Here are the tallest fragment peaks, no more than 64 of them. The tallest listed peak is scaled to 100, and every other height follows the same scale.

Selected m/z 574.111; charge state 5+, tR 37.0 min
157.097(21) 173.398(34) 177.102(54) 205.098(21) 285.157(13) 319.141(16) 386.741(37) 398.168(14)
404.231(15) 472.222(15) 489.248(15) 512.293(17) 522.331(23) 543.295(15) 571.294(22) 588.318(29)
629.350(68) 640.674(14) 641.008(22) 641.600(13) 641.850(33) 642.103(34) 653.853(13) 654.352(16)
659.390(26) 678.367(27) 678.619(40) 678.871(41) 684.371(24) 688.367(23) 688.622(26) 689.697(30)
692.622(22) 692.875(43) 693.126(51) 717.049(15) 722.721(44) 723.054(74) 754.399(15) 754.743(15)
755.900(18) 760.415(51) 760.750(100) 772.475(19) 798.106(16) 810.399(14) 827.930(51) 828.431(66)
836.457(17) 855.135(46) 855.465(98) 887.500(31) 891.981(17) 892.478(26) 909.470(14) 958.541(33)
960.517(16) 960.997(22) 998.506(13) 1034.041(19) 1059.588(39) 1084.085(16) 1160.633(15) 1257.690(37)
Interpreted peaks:
* 157.097 = b2
* 285.157 = internal GNI
* 319.141 = internal FGN
* 386.741 = y6²⁺
* 398.168 = internal PAND
* 522.331 = y4
* 571.294 = b6-NH3
* 588.318 = b6
* 629.350 = y11²⁺
* 640.674 = y17³⁺
* 641.008 = y17³⁺+i
* 659.390 = y5
* 684.371 = b7-NH3
* 689.697 = y18³⁺
* 722.721 = y19³⁺
* 723.054 = y19³⁺+i
* 760.415 = y20³⁺
* 760.750 = y20³⁺+i
* 772.475 = y6
* 798.106 = y21³⁺
* 827.930 = y15²⁺
* 828.431 = y15²⁺+i
* 855.135 = y23³⁺
* 855.465 = y23³⁺+i
* 887.500 = y7
* 891.981 = y16²⁺
* 892.478 = y16²⁺+i
* 958.541 = y8
* 1034.041 = y18²⁺
* 1059.588 = y9
* 1160.633 = y10
* 1257.690 = y11
Likeliest peptide: VGFGNIIVFHKPANDPTTAN[+0.9840]IHYLVK - 99%
Formula: C134H204N34O36 | Backbone bonds with an ion: 17 of 25 | Residues the ladder does not order: V1-G2, G4-N5, P12-D15, Y23-K26

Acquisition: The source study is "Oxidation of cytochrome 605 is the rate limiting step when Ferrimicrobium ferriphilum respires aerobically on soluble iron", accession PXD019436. Taxonomy: Ferrimicrobium acidiphilum DSM 19497. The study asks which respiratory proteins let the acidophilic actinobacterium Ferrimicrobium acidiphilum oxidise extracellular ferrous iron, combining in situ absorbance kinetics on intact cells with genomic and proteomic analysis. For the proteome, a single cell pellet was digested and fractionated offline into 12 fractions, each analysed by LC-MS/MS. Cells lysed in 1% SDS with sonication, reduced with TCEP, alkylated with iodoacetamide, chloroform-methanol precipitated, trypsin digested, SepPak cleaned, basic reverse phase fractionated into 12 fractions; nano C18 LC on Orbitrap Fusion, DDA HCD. The sample: run type: fraction series; strain: DSM 19497; material: cells; fraction: basic reverse phase fraction 04. Enzyme used for proteolysis: trypsin. These are HCD spectra acquired on Orbitrap Fusion.